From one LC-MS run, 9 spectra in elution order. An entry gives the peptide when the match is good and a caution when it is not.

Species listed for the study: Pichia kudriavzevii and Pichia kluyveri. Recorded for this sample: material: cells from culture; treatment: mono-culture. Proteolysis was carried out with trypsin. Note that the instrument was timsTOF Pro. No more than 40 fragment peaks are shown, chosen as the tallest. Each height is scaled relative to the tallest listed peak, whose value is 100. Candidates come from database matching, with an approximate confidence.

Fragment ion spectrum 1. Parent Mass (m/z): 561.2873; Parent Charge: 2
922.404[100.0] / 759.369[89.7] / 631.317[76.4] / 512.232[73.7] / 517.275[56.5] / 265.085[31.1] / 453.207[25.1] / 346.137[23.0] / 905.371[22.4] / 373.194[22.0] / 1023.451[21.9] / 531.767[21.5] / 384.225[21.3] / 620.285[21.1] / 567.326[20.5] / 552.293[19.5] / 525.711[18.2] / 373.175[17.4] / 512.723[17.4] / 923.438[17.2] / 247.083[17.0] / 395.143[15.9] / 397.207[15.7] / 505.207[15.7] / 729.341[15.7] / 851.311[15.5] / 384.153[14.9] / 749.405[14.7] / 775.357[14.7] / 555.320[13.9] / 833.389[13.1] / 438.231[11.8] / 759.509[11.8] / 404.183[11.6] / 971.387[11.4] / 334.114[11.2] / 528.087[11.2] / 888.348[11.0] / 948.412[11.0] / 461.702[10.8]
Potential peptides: none found

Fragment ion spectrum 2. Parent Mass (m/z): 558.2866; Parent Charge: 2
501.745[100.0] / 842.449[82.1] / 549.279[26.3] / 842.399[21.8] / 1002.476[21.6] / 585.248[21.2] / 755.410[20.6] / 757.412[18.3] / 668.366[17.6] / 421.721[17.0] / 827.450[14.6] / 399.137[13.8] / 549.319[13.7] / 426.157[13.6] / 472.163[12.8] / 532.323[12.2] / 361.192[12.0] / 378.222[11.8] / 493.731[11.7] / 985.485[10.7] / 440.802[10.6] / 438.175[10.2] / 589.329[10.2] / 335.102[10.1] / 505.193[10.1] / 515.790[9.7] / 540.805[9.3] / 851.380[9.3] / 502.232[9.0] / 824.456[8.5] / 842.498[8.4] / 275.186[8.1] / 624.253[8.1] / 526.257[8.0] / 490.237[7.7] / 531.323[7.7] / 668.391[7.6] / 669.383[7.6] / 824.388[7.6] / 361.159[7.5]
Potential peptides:
1) IC(cam)SSHSGLVR (confident)
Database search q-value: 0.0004
Species: Pichia kudriavzevii
Annotation: {"531.323": "y5", "668.391": "y6", "755.410": "y7", "842.449": "y8", "421.721": "y8++", "1002.476": "y9", "501.745": "y9++", "361.159": "b3", "585.248": "b5", "842.399": "b8", "824.388": "b8-H2O", "549.279": "p-H2O++", "335.102": "C(cam)SS internal", "472.163": "C(cam)SSH internal"}

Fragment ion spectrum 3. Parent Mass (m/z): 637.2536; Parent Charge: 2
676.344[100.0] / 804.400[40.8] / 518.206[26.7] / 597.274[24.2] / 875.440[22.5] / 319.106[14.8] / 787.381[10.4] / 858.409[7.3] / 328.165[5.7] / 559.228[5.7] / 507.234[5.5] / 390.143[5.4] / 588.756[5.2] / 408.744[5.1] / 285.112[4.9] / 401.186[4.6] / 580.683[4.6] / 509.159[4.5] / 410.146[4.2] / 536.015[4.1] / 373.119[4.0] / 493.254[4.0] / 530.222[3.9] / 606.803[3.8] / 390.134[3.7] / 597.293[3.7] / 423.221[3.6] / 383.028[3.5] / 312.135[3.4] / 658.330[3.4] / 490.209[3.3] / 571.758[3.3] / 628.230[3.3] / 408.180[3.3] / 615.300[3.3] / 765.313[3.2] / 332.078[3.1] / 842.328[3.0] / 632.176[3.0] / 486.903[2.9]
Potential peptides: no reliable match

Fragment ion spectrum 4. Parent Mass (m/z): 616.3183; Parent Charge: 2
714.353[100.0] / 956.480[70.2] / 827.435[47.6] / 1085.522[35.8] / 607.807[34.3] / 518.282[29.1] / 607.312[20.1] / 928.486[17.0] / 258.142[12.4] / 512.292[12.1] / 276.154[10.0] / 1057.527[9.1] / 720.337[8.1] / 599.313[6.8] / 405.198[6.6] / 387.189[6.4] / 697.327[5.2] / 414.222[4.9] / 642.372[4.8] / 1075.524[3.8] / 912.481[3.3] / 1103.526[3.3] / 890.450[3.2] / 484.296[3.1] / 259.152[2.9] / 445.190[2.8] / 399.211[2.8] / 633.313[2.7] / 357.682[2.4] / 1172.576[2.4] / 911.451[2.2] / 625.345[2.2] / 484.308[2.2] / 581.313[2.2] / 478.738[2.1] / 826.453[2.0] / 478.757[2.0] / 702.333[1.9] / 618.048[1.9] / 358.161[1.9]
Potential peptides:
1) RANGISDLEEK (confident)
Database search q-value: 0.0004
Species: Pichia kluyveri
Annotation: {"276.154": "y2", "405.198": "y3", "518.282": "y4", "633.313": "y5", "720.337": "y6", "890.450": "y8", "1075.524": "y10", "399.211": "b4", "512.292": "b5", "714.353": "b7", "357.682": "b7++", "827.435": "b8", "414.222": "b8++", "956.480": "b9", "478.738": "b9++", "1085.522": "b10", "258.142": "y2-H2O", "387.189": "y3-H2O", "702.333": "y6-H2O", "1057.527": "y10-H2O", "581.313": "b6-H2O", "697.327": "b7-NH3", "484.296": "a5", "928.486": "a9", "607.312": "p-H2O++", "607.807": "p-NH3++", "358.161": "DLE internal", "445.190": "SDLE internal"}

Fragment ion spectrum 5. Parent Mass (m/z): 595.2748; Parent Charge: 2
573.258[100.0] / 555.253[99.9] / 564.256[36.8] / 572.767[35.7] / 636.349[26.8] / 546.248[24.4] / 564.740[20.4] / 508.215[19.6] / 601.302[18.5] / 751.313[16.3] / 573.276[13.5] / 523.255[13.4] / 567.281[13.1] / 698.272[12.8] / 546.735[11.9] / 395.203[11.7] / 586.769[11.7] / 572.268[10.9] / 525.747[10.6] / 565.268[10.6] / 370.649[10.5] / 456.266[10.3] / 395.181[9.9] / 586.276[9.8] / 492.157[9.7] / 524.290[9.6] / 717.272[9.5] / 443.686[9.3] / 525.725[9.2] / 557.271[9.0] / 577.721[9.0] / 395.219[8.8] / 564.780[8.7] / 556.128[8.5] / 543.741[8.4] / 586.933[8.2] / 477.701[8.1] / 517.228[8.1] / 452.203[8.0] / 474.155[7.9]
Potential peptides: not identified

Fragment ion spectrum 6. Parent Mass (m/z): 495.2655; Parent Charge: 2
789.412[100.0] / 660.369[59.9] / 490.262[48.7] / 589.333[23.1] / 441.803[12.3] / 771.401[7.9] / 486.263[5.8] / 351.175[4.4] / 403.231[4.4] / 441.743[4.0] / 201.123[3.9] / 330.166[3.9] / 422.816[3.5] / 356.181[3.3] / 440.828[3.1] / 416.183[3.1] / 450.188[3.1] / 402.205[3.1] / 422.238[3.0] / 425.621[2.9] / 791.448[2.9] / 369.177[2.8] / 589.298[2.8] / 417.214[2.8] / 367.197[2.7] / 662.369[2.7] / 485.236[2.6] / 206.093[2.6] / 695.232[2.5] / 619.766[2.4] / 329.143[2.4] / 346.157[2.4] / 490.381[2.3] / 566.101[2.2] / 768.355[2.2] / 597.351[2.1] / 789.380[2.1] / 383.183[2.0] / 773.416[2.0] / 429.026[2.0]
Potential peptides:
1) SLEAVSVER (confident)
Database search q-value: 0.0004
Species: Pichia kluyveri
Annotation: {"403.231": "y3", "490.262": "y4", "589.333": "y5", "660.369": "y6", "789.412": "y7", "201.123": "b2", "330.166": "b3", "771.401": "y7-H2O", "486.263": "p-H2O++"}

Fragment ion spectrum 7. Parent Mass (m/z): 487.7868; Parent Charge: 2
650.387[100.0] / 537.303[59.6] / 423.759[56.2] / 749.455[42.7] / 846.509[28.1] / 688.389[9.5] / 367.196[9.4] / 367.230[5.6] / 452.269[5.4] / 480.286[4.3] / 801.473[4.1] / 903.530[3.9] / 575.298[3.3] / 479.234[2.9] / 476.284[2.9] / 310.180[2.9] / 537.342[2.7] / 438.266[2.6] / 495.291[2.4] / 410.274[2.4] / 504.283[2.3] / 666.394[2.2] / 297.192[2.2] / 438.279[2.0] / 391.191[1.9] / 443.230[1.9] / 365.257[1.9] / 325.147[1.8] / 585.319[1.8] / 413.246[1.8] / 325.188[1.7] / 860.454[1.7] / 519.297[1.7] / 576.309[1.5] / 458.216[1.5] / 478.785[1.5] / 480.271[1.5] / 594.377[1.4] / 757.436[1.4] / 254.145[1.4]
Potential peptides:
1) AGPVLGIGYK (confident)
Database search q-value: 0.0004
Species: Pichia kluyveri
Annotation: {"310.180": "y2", "367.196": "y3", "480.286": "y4", "537.303": "y5", "650.387": "y6", "749.455": "y7", "846.509": "y8", "423.759": "y8++", "903.530": "y9", "452.269": "y9++", "325.188": "b4", "438.266": "b5", "495.291": "b6", "297.192": "a4", "410.274": "a5", "478.785": "p-H2O++", "537.342": "PVLGIG internal"}

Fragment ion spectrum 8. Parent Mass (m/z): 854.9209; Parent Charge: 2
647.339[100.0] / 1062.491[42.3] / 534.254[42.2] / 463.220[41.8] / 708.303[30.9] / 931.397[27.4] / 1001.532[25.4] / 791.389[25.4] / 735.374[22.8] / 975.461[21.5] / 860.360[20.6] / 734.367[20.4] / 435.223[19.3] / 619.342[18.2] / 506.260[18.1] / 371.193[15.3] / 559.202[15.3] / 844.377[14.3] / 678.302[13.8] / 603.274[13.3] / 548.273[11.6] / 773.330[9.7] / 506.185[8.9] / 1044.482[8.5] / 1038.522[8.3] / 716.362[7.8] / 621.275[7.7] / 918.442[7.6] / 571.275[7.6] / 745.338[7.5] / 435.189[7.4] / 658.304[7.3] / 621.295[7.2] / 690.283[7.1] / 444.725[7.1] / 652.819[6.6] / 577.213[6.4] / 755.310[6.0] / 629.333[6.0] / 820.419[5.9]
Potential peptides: not identified

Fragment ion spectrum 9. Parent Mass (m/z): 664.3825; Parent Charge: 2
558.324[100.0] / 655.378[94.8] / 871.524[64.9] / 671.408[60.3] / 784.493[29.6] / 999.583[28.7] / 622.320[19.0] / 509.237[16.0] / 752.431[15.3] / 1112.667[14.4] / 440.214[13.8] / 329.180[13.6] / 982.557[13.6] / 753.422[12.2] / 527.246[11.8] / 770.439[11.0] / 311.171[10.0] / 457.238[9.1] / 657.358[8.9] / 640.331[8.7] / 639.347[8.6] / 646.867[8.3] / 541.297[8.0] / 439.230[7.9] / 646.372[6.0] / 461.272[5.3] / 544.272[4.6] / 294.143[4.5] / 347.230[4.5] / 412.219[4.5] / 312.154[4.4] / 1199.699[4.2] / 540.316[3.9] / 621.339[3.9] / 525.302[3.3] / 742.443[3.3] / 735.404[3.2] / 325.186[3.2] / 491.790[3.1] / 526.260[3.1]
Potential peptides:
1) QSLQSLLPNLSK (confident)
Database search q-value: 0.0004
Species: Pichia kluyveri
Annotation: {"347.230": "y3", "461.272": "y4", "558.324": "y5", "671.408": "y6", "784.493": "y7", "871.524": "y8", "999.583": "y9", "1112.667": "y10", "1199.699": "y11", "329.180": "b3", "457.238": "b4", "544.272": "b5", "657.358": "b6", "770.439": "b7", "540.316": "y5-H2O", "541.297": "y5-NH3", "982.557": "y9-NH3", "311.171": "b3-H2O", "312.154": "b3-NH3", "439.230": "b4-H2O", "440.214": "b4-NH3", "526.260": "b5-H2O", "527.246": "b5-NH3", "639.347": "b6-H2O", "640.331": "b6-NH3", "752.431": "b7-H2O", "742.443": "a7", "655.378": "p-H2O++", "325.186": "LPN internal", "412.219": "PNLS internal"}